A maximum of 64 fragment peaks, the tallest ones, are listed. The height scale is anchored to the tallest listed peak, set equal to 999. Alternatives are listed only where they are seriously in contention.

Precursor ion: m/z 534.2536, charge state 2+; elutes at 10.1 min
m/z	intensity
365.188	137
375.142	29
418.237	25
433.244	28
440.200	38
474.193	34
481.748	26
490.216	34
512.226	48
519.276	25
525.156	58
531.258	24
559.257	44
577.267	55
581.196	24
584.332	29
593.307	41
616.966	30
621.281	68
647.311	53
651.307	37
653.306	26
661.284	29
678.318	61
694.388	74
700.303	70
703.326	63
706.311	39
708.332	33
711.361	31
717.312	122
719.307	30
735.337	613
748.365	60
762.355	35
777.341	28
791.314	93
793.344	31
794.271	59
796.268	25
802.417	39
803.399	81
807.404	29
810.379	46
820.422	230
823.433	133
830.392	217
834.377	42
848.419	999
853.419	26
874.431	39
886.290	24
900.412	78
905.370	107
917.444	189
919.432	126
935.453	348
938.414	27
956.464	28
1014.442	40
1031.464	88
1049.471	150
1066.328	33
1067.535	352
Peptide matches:
#1 QVHPDTGISN: 99%
Chemical formula: C44H70N14O17; Error: -10.9 ppm; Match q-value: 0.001; Measured neutral mass: 1066.493 Da; Peptide ends: one end was not made by the enzyme
Identified fragments:
b3: 365.188
b5-H2O: 559.257
b5: 577.267
b6-NH3: 661.284
b6: 678.318
y7: 703.326
b7: 735.337
a8: 820.422
b8: 848.419
b9-H2O: 917.444
b9: 935.453

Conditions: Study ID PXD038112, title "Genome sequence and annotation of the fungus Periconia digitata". Species of origin: Periconia digitata. Sample details: strain: Y3 (CNCM I-4278); material: mycelium. Digest: trypsin. Data acquired on timsTOF Pro.